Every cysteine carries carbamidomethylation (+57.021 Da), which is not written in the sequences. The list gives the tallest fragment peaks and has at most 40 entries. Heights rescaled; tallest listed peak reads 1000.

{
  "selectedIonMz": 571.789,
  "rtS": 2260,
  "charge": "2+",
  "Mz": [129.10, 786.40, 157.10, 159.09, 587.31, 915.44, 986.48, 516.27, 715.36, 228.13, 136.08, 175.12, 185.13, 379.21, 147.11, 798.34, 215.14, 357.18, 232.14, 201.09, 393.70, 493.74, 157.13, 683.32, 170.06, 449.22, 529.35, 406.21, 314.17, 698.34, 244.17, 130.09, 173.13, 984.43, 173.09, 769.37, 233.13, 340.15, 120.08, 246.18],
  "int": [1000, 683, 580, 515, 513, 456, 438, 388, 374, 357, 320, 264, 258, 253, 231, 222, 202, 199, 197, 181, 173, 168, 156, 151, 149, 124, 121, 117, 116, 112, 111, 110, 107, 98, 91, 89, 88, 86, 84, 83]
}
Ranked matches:
1. [Carbamyl]-LAEAQAHFGR (99%)
PTMs: carbamylation on the N-terminus
Molecular formula: C49H75N17O15
Calculated mass: 1141.5629 Da
Protein: FAD synthase (FLAD1, Q8NFF5)
Organism: Homo sapiens
Measured neutral mass: 1141.563 Da
Residues whose order the peaks leave open: none
Marked peaks:
* 129.10 = a1
* 786.40 = y7
* 157.10 = b1
* 587.31 = y5
* 915.44 = y8
* 986.48 = y9
* 516.27 = y4
* 715.36 = y6
* 228.13 = b2
* 175.12 = y1
* 379.21 = y3
* 357.18 = b3
* 232.14 = y2
* 201.09 = int AE
* 393.70 = y7++
* 493.74 = y9++
* 449.22 = y8-H2O++
* 698.34 = y6-NH3
* 173.09 = int AE-CO
* 769.37 = y7-NH3
* 120.08 = imm F

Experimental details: The biological source of the sample is Homo sapiens. Sample details: clinical group: histologically normal; time: adult; material: monocytes; extract: basic reversed-phase peptide fractionation; method: basic reversed-phase fractionation, LTQ Orbitrap Elite; fraction: 06. Fragmentation technique: HCD.